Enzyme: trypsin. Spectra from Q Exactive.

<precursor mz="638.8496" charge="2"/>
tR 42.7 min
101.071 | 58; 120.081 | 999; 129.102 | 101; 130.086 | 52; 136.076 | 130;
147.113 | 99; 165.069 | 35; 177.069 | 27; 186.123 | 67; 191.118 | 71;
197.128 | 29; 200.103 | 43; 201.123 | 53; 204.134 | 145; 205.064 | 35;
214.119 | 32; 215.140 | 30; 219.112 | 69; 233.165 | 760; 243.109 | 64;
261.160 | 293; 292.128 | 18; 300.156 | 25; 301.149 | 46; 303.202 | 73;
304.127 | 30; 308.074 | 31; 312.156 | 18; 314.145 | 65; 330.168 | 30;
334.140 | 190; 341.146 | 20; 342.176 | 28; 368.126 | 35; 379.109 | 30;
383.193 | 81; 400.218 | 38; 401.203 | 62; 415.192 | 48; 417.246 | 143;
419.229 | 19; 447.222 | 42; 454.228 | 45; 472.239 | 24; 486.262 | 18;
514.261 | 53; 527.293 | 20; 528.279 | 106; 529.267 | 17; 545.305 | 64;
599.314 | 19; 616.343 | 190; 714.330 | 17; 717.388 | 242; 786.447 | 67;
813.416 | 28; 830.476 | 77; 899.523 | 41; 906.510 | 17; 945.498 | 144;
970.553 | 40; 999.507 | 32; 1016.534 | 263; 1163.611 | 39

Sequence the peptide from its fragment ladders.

For the precursor at m/z 638.8496 in charge state 2+, the neutral mass is 1275.685 Da.

y-ion series, C-terminus onward, starting at 19.018 (water plus a proton):
y1 147.113: +128.095 = K
y2 204.134: +57.021 = G
y3 303.202: +99.068 = V
y4 417.246: +114.044 = N
y5 545.305: +128.059 = Q
y6 616.343: +71.038 = A
y7 717.388: +101.045 = T
y8 830.476: +113.088 = L/I
y9 945.498: +115.022 = D
y10 1016.534: +71.036 = A
y11 1163.611: +147.077 = F
End of the y ladder to MH+: 113.08 = L/I

The b ladder begins at 1.007 (a proton) and is read from the N-terminus:
b2 261.160: +260.153 = a gap consistent with F + L/I
b? 447.222: +186.062 = a gap consistent with W, or A + D, or E + G

The matching sequence is IFADLTAQNVGK, which has a calculated mass of 1275.682 Da. The ladders do not distinguish L from I.

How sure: very strong
Explained peaks: 101.071 [immonium Q] | 120.081 [immonium F] | 129.102 [y1-H2O] | 130.086 [y1-NH3] | 147.113 [y1] | 186.123 [y2-H2O] | 191.118 [int FA-CO] | 197.128 [int LT-H2O] | 200.103 [int AQ] | 204.134 [y2] | 214.119 [int NV] | 215.140 [int LT] | 219.112 [int FA] | 233.165 [a2] | 243.109 [int QN] | 261.160 [b2] | 300.156 [int ADL] | 301.149 [int TAQ] | 303.202 [y3] | 312.156 [int DLT-H2O] | 314.145 [int AQN] | 330.168 [int DLT] | 334.140 [int FAD] | 342.176 [int QNV] | 400.218 [y4-NH3] | 401.203 [int ADLT] | 415.192 [int TAQN] | 417.246 [y4] | 419.229 [a4] | 447.222 [b4] | 528.279 [y5-NH3] | 545.305 [y5] | 599.314 [y6-NH3] | 616.343 [y6] | 717.388 [y7] | 830.476 [y8] | 945.498 [y9] | 999.507 [y10-NH3] | 1016.534 [y10] | 1163.611 [y11]